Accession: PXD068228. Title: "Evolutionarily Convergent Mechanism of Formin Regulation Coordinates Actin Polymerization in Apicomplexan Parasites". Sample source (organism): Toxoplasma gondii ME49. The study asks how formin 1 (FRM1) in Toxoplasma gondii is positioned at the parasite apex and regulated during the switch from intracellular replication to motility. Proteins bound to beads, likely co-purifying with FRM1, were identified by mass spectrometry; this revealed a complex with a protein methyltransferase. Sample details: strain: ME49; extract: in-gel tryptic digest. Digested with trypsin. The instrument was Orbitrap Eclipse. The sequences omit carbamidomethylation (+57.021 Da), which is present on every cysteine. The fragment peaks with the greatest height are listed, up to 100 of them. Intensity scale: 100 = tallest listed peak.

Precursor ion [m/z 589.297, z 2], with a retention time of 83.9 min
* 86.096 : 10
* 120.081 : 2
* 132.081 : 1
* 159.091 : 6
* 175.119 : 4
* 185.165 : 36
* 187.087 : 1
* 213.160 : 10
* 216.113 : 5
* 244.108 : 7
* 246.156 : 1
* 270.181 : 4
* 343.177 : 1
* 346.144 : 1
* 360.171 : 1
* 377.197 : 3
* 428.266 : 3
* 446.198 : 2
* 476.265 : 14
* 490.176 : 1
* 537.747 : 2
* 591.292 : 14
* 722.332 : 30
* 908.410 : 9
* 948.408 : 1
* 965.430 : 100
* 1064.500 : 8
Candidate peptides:
  LVGWMDVMAR (99%)
Elemental formula: C52H84N14O13S2 | Explained intensity: 97% | Backbone bonds with an ion: 9 of 9 | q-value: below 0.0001 | Taxon: Toxoplasma gondii | Neutral mass: 1176.579 Da
What each peak is: L/I immonium = 86.10, W immonium = 159.09, y1 = 175.12, a2 = 185.17, b2 = 213.16, internal-GW-CO = 216.11, internal-GW = 244.11, y2 = 246.16, b3 = 270.18, internal-VGW = 343.18, internal-MDV = 346.14, y3-NH3 = 360.17, y3 = 377.20, y7-NH3++ = 446.20, y4 = 476.27, internal-GWMD = 490.18, y5 = 591.29, y6 = 722.33, y7 = 908.41, y8-NH3 = 948.41, y8 = 965.43, y9 = 1064.50